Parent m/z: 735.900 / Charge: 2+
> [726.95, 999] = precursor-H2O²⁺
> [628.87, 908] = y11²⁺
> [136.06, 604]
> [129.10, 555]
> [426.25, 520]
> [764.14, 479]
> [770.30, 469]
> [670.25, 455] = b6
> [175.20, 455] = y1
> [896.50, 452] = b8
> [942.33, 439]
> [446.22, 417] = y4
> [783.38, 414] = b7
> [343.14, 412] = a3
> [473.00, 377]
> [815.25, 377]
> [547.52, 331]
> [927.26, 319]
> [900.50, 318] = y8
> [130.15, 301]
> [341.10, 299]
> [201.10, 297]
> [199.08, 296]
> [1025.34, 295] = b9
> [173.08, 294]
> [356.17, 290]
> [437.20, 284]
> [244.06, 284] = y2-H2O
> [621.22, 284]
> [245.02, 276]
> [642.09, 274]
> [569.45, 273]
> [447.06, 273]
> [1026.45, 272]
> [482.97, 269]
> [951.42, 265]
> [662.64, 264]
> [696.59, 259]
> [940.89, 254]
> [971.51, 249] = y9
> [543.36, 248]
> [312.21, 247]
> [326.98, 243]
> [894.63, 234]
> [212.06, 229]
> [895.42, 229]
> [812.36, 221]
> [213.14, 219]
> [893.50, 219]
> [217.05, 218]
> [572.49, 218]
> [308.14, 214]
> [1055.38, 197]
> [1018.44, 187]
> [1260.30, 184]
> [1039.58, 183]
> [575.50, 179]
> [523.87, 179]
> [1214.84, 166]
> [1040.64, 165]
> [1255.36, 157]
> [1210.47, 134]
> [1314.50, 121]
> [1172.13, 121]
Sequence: [+42.0106]-GDREAVLLEALSR
ID confidence: 99%
Runners-up: none in contention
Mods: acetylation on the N-terminus; Bond coverage: 8 of 12; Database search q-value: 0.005; Measured neutral mass: 1469.785 Da; Stretches of unproven order: G1-D2, R3-E4, A10-S12

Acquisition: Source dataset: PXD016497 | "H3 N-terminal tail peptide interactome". Derived from Xenopus laevis. Digest: trypsin. Run on Orbitrap Fusion, fragmented with HCD. Fragment m/z values are accurate only to about 0.5.